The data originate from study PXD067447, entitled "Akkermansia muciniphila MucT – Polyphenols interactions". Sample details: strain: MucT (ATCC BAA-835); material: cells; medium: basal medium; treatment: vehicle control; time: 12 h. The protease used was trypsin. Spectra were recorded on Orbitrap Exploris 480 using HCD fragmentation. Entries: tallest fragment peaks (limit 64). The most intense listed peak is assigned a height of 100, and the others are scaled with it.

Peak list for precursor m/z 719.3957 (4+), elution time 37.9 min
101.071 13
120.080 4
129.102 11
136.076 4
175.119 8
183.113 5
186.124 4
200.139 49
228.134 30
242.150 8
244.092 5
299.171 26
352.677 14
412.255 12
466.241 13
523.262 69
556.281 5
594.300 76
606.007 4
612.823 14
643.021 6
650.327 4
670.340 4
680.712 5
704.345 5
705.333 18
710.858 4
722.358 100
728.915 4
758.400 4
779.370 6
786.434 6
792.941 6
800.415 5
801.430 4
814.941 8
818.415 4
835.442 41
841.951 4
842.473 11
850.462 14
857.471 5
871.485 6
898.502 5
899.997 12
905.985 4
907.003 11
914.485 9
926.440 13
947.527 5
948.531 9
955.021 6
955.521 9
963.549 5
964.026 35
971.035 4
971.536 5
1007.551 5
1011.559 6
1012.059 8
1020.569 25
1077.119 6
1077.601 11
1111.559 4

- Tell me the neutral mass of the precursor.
  2873.554 Da. Working: subtract the proton mass 1.00728 from the m/z, then multiply by 4.

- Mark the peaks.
  101.071 (immonium Q), 136.076 (immonium Y), 175.119 (y1+), 186.124 (internal GK), 200.139 (a2+), 228.134 (b2+), 242.150 (internal QL), 244.092 (internal DQ), 299.171 (b3+), 412.255 (b4+), 466.241 (y4+), 523.262 (y5+), 594.300 (y6+), 643.021 (b18+++), 680.712 (b19+++), 705.333 (y7-NH3+), 722.358 (y7+), 792.941 (b15++), 818.415 (y8-NH3+), 835.442 (y8+), 842.473 (b16++), 899.997 (b17++), 947.527 (b9+), 948.531 (y9+), 955.021 (b18-H2O++), 955.521 (b18-H2O++ isotope), 964.026 (b18++), 1011.559 (b19-H2O++), 1012.059 (b19-NH3++), 1020.569 (b19++)

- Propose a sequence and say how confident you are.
  #1 NLAIIAHVDHGKTTLVDQLLQAGGAYR (confidence 0.99)

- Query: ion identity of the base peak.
  mz=722.358; ion=y7+; description=the last 7 residues (QAGGAYR), charge 1+